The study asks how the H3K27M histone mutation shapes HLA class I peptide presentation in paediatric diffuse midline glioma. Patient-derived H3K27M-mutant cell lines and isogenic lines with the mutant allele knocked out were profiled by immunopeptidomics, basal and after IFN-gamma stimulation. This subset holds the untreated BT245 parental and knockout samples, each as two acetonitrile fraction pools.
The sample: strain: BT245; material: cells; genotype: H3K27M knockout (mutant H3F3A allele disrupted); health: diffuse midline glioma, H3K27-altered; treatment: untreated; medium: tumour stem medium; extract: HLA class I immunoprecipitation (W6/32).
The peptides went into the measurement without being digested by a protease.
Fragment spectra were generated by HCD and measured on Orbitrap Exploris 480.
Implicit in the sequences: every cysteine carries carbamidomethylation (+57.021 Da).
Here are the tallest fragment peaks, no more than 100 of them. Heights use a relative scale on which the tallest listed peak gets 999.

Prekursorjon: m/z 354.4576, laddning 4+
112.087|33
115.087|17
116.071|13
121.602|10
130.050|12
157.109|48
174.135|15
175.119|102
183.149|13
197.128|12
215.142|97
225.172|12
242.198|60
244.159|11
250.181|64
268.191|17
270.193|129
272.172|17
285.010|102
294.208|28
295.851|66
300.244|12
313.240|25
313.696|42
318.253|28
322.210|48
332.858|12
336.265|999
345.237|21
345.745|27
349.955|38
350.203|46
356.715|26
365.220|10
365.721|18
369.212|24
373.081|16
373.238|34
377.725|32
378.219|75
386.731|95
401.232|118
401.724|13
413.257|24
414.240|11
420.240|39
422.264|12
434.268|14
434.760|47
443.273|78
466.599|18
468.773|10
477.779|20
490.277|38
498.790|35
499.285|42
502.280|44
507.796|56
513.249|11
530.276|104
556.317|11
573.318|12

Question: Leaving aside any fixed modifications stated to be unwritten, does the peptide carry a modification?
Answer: Nope.

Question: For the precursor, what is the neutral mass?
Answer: In daltons, 1413.801, from (m/z − 1.00728) × 4.

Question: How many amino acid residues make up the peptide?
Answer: Residues: 11.

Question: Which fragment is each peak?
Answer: y1 +R (175.119) | y5^2+ (322.210) | y5^3+ (215.142) | y6^2+ +E (386.731) | y7^2+ +L (443.273) | y7^3+ (295.851) | y8^2+ +E (507.796) | y9^2+ +M (573.318) | y10^3+ +I (420.240) | b2 +RI (270.193) | b3 +M (401.232) | b4 +E (530.276) | b10^3+ (414.240) | y1-H2O (157.109) | y5-NH3^2+ (313.696) | y6-H2O^2+ (377.725) | y6-NH3^2+ (378.219) | y7-H2O^2+ (434.268) | y7-NH3^2+ (434.760) | y8-H2O^2+ (498.790) | y8-NH3^2+ (499.285) | b4-NH3 (513.249) | a2 (242.198) | a3 (373.238) | a4 (502.280) | p-H2O^4+ (349.955) | p-NH3^4+ (350.203) | R-NH3 immonium (112.087)

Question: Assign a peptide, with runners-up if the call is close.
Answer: RIMELEGRVRR 99%

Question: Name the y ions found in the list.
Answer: y1, y5, y6, y7, y8, y9 and y10.